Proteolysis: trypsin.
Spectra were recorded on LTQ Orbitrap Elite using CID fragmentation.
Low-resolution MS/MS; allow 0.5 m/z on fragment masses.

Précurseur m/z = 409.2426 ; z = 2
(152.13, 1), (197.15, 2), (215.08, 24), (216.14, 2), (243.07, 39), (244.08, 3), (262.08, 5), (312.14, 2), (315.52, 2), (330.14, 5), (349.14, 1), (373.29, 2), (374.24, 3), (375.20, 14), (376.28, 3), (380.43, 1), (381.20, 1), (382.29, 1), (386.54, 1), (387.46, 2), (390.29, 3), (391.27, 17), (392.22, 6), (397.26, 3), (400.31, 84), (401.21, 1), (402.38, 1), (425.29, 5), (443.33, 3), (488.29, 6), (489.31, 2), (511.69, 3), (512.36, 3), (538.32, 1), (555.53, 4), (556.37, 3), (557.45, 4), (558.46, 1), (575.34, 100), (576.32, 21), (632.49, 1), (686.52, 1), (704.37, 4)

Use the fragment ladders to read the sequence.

Precursor m/z = 409.2426, charge = 2+, neutral mass = 816.471 Da.

In the y series, reading runs from the C-terminus and begins at water plus a proton (19.018):
y2 262.08: +243.06 = perhaps D + K/Q, or E + N, or G + W, or R + S (order unknown)
y3 375.20: +113.12 = L/I
y4 488.29: +113.09 = L/I
y5 575.34: +87.05 = S
y6 704.37: +129.03 = E
MH+ exceeds the last y ion by 113.11, corresponding to L/I

b-ion series, N-terminus onward, starting at 1.007 (a proton):
b2 243.07: +242.06 = perhaps E + L/I, or K/Q + N (order unknown)
b3 330.14: +87.07 = S
b4 443.33: +113.19 = L/I
Gap from the last b ion to MH+ - H2O: 356.14 = an unassigned stretch

Reading, N- to C-terminus: LESLL<gap 243.06> (unresolved stretches are given as masses). Mass does not tell L from I, so L stands for either.

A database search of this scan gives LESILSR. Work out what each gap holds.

243.06: SR, 243.133 by calculation
Its calculated mass is 816.471 Da, and the precursor gives 816.471.

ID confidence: 0.99
Fragment annotation:
215.08 a2
243.07 b2
262.08 y2
330.14 b3
375.20 y3
376.28 y3 13C
400.31 p-H2O 2+
425.29 b4-H2O
443.33 b4
488.29 y4
489.31 y4 13C
557.45 y5-H2O
558.46 y5-H2O 13C
575.34 y5
576.32 y5 13C
704.37 y6